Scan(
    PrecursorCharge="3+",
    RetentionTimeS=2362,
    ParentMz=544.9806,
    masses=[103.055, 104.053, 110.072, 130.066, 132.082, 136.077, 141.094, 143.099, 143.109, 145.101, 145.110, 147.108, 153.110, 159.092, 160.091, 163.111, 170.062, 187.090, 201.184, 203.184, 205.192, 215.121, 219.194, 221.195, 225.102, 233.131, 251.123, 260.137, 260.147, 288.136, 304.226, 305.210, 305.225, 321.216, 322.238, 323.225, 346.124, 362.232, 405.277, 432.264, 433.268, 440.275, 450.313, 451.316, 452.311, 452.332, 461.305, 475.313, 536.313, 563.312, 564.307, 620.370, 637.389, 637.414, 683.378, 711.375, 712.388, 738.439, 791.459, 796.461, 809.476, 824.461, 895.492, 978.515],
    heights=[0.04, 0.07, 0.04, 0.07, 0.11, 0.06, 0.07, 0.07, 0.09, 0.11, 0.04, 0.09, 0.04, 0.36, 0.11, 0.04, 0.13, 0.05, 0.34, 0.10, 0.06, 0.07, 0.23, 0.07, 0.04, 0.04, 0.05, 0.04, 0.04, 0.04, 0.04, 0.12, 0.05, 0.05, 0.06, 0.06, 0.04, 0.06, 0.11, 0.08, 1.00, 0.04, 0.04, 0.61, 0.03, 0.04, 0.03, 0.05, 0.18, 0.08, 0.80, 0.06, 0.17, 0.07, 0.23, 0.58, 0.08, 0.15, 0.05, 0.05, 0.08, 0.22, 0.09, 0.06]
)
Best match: (itraq8)-QMFLATWK(itraq8) [high]
Calculated monoisotopic mass: 1631.9319 Da
Precursor error: -7.3 ppm
Share of listed intensity explained: 60%
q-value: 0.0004
Protein's organism: Mus musculus
Measured neutral mass: 1631.920 Da
Fragment ions: 451.316 y1; 637.389 y2; 738.439 y3; 809.476 y4; 433.268 b1; 564.307 b2; 711.375 b3; 824.461 b4; 895.492 b5; 620.370 y2-NH3; 791.459 y4-H2O; 405.277 a1; 536.313 a2; 683.378 a3; 796.461 a4; 104.053 imm(M); 159.092 imm(W); 305.210 cleaved tag

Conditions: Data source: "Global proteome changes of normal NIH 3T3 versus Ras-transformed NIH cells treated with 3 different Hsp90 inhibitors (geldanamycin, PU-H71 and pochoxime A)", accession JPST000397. The biological material was derived from Mus musculus. Conditions of this sample: material: cultured fibroblast cells; time: 24 h treatment; medium: DMEM with 10% fetal bovine serum; mixed in run: normal NIH-3T3 and Ras-transformed NIH-3T3 cells treated with vehicle (DMSO), geldanamycin, PU-H71 or pochoxime A. Proteolysis: trypsin. Source instrument: TripleTOF 5600.